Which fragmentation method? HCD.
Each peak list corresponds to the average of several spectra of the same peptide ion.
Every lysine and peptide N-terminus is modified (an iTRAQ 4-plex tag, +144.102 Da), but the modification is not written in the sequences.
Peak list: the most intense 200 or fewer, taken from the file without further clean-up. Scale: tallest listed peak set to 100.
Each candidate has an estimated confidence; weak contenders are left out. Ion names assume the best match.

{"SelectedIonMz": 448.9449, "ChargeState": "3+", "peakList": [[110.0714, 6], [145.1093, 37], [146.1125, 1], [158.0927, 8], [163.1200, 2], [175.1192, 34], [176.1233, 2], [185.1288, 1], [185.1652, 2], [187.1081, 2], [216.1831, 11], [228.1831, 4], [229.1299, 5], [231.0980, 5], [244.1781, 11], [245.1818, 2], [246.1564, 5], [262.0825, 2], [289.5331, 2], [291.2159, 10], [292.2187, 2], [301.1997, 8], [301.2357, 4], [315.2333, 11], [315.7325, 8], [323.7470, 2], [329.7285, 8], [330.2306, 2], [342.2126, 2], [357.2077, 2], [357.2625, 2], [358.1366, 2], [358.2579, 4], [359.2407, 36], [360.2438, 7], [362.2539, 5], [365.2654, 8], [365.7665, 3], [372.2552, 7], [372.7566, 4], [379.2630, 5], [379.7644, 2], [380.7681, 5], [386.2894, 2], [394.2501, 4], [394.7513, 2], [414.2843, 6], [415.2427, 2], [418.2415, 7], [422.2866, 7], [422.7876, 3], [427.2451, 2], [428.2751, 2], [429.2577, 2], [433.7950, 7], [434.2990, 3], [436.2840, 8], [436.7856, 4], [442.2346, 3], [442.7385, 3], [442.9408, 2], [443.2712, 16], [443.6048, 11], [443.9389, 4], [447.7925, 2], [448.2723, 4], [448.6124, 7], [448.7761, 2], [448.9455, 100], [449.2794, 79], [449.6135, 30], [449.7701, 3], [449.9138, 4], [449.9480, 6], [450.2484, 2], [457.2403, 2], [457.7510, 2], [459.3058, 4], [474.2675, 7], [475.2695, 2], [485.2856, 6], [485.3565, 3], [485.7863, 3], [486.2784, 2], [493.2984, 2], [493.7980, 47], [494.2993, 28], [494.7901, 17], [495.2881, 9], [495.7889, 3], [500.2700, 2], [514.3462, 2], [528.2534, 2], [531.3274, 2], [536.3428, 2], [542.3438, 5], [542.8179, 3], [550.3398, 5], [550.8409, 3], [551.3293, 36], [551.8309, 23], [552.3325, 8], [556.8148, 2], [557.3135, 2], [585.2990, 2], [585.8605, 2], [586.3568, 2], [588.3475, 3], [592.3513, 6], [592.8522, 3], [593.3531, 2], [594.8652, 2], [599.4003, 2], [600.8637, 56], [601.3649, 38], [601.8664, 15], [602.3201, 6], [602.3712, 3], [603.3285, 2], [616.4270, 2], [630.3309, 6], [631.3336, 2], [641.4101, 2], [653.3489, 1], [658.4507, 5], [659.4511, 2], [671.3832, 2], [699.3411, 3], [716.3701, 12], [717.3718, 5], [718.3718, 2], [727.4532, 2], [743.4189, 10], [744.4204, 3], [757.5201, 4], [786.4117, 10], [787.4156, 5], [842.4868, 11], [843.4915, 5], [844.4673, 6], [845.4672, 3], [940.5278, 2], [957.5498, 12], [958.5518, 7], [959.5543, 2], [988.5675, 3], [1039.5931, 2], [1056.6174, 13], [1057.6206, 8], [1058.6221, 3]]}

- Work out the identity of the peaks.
  448.9455: parent+++, 449.2794: parent+++ isotope, 493.7980: b6++, 145.1093: intact tag, 551.3293: y8++, 359.2407: y3, 175.1192: y1, 449.6135: parent+++ 2nd isotope, 494.2993: b6++ isotope, 551.8309: y8++ isotope, 494.7901: y7++, 443.2712: parent-NH3+++, 716.3701: y6, 315.2333: b3++, 244.1781: b1, 443.6048: parent-NH3+++ isotope, 216.1831: a1, 495.2881: y7++ isotope, 436.2840: b5++, 552.3325: y8++ 2nd isotope, 158.0927: y1-NH3, 315.7325: b3++ isotope, 372.2552: b4++, 474.2675: y4, 360.2438: y3 isotope, 449.9480: parent+++ 3rd isotope, 485.2856: b6-NH3++, 630.3309: internal KNQD, 550.3398: b7++, 717.3718: y6 isotope, 229.1299: y2-NH3, 246.1564: y2, 436.7856: b5++ isotope, 443.9389: parent-NH3+++ 2nd isotope, 372.7566: b4++ isotope, 550.8409: b7++ isotope, 699.3411: y6-NH3, 542.8179: y8-NH3++, 485.7863: b6-NH3++ isotope, 988.5675: y7, 495.7889: y7++ 2nd isotope, 442.9408: parent-H2O+++, 386.2894: internal LK, 357.2625: b2, 631.3336: internal KNQD isotope, 176.1233: y1 isotope, 358.1366: internal NQD, 585.2990: y5-NH3, 457.2403: y4-NH3, 475.2695: y4 isotope, 585.8605: b8++, 245.1818: b1 isotope, 342.2126: y3-NH3, 486.2784: y7-NH3++, 718.3718: y6 2nd isotope, 586.3568: b8++ isotope, 146.1125: intact tag isotope, 185.1288: internal LA

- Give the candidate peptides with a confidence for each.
  VLKNQDLAR (very strong)

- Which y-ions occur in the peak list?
  y1, y2, y3, y4, y6, y7 and y8.

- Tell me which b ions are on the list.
  b1, b2, b3, b4, b5, b6, b7 and b8.